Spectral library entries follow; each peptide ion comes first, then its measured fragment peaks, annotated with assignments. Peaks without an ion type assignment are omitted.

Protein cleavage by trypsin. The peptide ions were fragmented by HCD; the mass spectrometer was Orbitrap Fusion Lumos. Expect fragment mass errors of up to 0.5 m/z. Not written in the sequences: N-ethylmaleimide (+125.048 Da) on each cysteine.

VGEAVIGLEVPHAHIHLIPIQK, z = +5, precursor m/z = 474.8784
{258.1, 9} (a3 or y2-NH3)
{286.2, 6} (b3)
{357.1, 25} (b4)
{428.1, 14} (a5)
{438.1, 3} (b5-H2O)
{456.2, 29} (b5)
{457.1, 12} (b5 iso1)
{468.7, 21} (y12+++)
{485.2, 12} (y4)
{501.7, 13} (y13+++)
{544.7, 18} (y14+++)
{601.3, 100} (b12++)
{639.0, 17} (y17+++)
{702.4, 73} (y12++)
{751.8, 12} (y13++ or y21-H2O+++)
{816.6, 22} (y14++)
Reliability: near certain

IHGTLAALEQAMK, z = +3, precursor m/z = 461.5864
{147.0, 9} (y1)
{278.1, 12} (y2)
{349.1, 13} (y3)
{360.2, 30} (y6++)
{409.1, 10} (b4)
{477.2, 22} (y4)
{478.3, 9} (y4 iso1)
{517.8, 7} (b10++)
{522.1, 24} (b5)
{523.1, 8} (b5 iso1)
{593.2, 64} (b6)
{594.3, 6} (b6 iso1)
{606.2, 86} (y5)
{607.2, 13} (y5 iso1)
{635.2, 13} (y12++)
{664.3, 100} (b7)
{719.1, 52} (y6)
{720.1, 11} (y6 iso1)
Reliability: near certain